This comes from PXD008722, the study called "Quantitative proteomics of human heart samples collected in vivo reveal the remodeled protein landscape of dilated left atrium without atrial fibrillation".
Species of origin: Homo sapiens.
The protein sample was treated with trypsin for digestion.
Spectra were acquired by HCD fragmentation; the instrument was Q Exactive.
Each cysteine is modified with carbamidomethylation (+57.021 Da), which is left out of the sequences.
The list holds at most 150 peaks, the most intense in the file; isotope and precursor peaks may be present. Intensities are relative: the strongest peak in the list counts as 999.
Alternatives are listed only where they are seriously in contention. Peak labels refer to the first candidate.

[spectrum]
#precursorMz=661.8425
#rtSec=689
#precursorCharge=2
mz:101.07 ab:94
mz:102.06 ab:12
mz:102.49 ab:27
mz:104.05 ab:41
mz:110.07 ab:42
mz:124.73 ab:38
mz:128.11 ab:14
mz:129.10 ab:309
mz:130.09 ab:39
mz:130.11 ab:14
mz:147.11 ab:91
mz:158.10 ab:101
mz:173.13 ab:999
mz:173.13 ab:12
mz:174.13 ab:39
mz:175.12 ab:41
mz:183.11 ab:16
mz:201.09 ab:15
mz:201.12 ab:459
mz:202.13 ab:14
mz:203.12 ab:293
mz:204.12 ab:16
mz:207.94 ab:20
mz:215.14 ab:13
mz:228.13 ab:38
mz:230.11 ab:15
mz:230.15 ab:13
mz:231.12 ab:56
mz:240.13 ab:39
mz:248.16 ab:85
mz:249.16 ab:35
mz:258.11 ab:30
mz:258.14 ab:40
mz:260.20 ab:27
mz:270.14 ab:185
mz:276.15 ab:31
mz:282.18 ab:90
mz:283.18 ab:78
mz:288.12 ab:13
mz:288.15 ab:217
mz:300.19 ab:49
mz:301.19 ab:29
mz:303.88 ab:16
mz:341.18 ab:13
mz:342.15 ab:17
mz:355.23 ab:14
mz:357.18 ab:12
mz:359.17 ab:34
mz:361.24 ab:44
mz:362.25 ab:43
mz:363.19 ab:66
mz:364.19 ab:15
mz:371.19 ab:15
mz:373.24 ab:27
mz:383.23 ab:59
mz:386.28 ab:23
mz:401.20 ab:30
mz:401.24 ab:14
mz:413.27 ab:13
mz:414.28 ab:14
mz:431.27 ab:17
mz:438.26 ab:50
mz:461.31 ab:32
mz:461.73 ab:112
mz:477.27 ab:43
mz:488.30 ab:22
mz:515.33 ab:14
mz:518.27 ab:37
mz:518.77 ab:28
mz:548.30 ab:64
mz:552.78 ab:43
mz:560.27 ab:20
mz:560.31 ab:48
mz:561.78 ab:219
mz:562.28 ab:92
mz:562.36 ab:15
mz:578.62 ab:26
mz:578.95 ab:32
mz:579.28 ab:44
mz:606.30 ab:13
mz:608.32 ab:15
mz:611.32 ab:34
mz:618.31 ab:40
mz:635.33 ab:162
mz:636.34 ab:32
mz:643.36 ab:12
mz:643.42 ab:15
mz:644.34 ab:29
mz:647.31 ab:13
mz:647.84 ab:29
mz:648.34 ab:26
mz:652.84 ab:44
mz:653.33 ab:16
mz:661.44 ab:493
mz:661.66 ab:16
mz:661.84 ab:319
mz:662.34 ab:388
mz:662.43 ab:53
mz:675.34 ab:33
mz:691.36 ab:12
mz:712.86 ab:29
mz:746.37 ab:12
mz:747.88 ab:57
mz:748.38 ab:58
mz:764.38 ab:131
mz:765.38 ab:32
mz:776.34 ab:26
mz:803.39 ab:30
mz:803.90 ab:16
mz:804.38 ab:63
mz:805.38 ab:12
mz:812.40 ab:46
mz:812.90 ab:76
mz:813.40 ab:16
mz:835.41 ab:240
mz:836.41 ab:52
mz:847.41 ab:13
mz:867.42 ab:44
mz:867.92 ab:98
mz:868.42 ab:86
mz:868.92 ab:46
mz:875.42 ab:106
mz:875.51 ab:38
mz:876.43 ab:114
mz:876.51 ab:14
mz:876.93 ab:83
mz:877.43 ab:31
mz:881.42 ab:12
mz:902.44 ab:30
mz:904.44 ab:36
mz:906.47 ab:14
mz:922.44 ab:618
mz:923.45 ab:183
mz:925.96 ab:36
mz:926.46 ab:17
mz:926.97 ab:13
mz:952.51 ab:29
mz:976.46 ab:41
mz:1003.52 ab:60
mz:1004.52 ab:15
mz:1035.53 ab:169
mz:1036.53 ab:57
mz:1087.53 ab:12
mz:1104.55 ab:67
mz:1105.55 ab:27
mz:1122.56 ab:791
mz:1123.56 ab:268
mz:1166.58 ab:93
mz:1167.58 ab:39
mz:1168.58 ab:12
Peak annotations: 147.11 = y1 +K; 276.15 = y2 +E; 363.19 = y3 +S; 548.30 = y5 +GK; 635.33 = y6 +S; 764.38 = y7 +E; 835.41 = y8 +A; 922.44 = y9 +S; 461.73 = y9²⁺; 1035.53 = y10 +L; 518.27 = y10²⁺; 1122.56 = y11 +S; 561.78 = y11²⁺; 611.32 = y12²⁺ +V; 201.12 = b2 +TV; 288.15 = b3 +S; 401.24 = b4 +L; 129.10 = y1-H2O; 130.09 = y1-NH3; 258.14 = y2-H2O; 618.31 = y6-NH3; 746.37 = y7-H2O; 904.44 = y9-H2O; 1104.55 = y11-H2O; 552.78 = y11-H2O²⁺; 183.11 = b2-H2O; 270.14 = b3-H2O; 383.23 = b4-H2O; 173.13 = a2; 373.24 = a4; 652.84 = parent-H2O²⁺; 653.33 = parent-NH3²⁺; 201.09 = internal-AE; 282.18 = internal-VSL-H2O; 288.12 = internal-SAE; 300.19 = internal-VSL; 401.20 = internal-LSAE; 102.06 = imm. E; 130.11 = y1-H2O M+1; 174.13 = a2 M+1; 202.13 = b2 M+1; 364.19 = y3 M+1; 518.77 = y10²⁺ M+1; 562.28 = y11²⁺ M+1; 636.34 = y6 M+1; 765.38 = y7 M+1; 836.41 = y8 M+1; 923.45 = y9 M+1; 1036.53 = y10 M+1; 1105.55 = y11-H2O M+1; 1123.56 = y11 M+1
Ranked matches: {"TVSLSAESGKSEK": "confident"}
Mods: none
Error: -1.6 ppm
Cleavages seen: 11 of 12
Measured neutral mass: 1321.670 Da
Specificity: one end was not made by the enzyme